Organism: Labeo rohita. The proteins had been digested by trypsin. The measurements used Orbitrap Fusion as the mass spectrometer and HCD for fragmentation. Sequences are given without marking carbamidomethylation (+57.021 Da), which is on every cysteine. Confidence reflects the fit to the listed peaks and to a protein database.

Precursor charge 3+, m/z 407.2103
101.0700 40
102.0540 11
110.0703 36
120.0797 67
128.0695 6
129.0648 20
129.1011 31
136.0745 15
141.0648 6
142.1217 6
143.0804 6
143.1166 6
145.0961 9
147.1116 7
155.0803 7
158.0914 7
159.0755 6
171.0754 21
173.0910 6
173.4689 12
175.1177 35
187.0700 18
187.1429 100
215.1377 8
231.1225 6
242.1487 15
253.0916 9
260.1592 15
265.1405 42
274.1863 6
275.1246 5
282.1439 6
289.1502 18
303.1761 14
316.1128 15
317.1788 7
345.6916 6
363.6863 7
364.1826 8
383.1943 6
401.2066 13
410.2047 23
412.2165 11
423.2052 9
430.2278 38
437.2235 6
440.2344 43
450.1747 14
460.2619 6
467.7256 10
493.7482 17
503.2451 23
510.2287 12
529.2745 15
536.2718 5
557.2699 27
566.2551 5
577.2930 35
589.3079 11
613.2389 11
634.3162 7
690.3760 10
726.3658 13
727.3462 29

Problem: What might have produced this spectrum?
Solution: TIADELHHQR
Est. probability: 99%

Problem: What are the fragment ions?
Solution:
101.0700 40 imm. Q
102.0540 11 imm. E
110.0703 36 imm. H
120.0797 67 unknown
128.0695 6 unknown
129.0648 20 unknown
129.1011 31 unknown
136.0745 15 unknown
141.0648 6 unknown
142.1217 6 unknown
143.0804 6 unknown
143.1166 6 unknown
145.0961 9 unknown
147.1116 7 unknown
155.0803 7 unknown
158.0914 7 y1-NH3
159.0755 6 unknown
171.0754 21 unknown
173.0910 6 unknown
173.4689 12 unknown
175.1177 35 y1
187.0700 18 unknown
187.1429 100 a2
215.1377 8 b2
231.1225 6 unknown
242.1487 15 unknown
253.0916 9 unknown
260.1592 15 unknown
265.1405 42 unknown
274.1863 6 unknown
275.1246 5 unknown
282.1439 6 unknown
289.1502 18 y4^2
303.1761 14 y2
316.1128 15 int ADE
317.1788 7 unknown
345.6916 6 y5^2
363.6863 7 unknown
364.1826 8 unknown
383.1943 6 b4-H2O
401.2066 13 unknown
410.2047 23 unknown
412.2165 11 unknown
423.2052 9 y3-NH3
430.2278 38 unknown
437.2235 6 unknown
440.2344 43 y3
450.1747 14 unknown
460.2619 6 unknown
467.7256 10 y7^2
493.7482 17 unknown
503.2451 23 y8^2
510.2287 12 unknown
529.2745 15 unknown
536.2718 5 unknown
557.2699 27 unknown
566.2551 5 unknown
577.2930 35 y4
589.3079 11 unknown
613.2389 11 unknown
634.3162 7 unknown
690.3760 10 y5
726.3658 13 unknown
727.3462 29 unknown

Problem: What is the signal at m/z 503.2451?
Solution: For m/z 503.2451, the assignment is y8^2: the last 8 residues (ADELHHQR), charge 2+.